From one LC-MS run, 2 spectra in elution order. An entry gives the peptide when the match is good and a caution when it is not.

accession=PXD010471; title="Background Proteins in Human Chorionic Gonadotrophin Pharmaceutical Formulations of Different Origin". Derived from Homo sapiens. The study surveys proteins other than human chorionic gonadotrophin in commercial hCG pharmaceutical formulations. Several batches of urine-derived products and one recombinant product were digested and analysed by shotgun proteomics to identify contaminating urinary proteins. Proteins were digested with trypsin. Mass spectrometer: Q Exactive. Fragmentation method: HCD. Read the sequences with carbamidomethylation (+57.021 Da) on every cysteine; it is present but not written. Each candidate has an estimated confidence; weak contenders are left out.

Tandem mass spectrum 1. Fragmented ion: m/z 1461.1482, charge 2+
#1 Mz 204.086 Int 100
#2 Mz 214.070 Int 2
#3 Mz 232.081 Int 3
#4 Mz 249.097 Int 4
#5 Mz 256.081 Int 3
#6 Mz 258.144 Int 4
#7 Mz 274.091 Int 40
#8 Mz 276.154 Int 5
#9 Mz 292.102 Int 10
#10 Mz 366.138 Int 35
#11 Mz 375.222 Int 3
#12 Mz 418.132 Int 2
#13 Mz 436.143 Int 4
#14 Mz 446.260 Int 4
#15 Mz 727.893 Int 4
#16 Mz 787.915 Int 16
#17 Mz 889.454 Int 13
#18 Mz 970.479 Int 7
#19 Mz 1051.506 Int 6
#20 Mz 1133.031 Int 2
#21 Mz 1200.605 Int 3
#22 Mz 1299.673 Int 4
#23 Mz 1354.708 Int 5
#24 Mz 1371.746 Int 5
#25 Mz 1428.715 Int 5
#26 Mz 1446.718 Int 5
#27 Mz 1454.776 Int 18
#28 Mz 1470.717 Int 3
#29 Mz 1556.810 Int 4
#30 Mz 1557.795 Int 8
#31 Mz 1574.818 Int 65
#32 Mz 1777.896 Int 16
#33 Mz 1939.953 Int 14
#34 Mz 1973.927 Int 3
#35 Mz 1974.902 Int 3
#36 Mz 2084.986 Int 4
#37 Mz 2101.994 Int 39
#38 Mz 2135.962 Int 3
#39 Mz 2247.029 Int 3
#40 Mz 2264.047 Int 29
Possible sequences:
1) CRPIN(HexNAc3Hex4NeuAc1)ATLAVEK isolated at M+1 (prob. 90%)
Mods: an N-glycan of composition HexNAc3Hex4NeuAc1 on N5
Molecular formula: C117H198N22O61S
Share of listed intensity explained: 81%
Fragment matches:
204.086  HexNAc oxonium
258.144  y2-H2O
274.091  NeuAc-H2O oxonium
276.154  y2
292.102  NeuAc oxonium
366.138  HexHexNAc oxonium
375.222  y3
446.260  y4
787.915  Y1²⁺
889.454  Y2²⁺
970.479  Y3²⁺
1051.506  Y4²⁺
1371.746  Y0
1574.818  Y1
1777.896  Y2
1939.953  Y3
2101.994  Y4
2264.047  Y5

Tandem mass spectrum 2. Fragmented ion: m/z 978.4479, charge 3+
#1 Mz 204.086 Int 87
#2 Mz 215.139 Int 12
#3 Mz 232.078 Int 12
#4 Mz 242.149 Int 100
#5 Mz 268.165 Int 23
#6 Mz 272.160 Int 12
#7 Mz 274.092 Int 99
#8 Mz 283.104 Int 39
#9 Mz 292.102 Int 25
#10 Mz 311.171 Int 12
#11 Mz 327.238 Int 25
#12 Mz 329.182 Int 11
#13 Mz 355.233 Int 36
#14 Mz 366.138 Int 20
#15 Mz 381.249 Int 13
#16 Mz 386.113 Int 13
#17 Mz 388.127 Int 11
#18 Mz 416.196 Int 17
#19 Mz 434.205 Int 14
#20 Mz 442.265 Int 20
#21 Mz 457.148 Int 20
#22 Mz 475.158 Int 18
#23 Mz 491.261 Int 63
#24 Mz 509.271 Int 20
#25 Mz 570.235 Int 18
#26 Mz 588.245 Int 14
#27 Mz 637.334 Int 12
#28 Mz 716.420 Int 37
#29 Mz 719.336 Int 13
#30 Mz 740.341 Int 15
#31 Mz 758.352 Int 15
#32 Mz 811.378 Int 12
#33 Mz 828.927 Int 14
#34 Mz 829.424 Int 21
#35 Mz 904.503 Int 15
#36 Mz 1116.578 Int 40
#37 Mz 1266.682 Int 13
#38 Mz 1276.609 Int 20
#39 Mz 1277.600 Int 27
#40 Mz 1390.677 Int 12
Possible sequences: no reliable match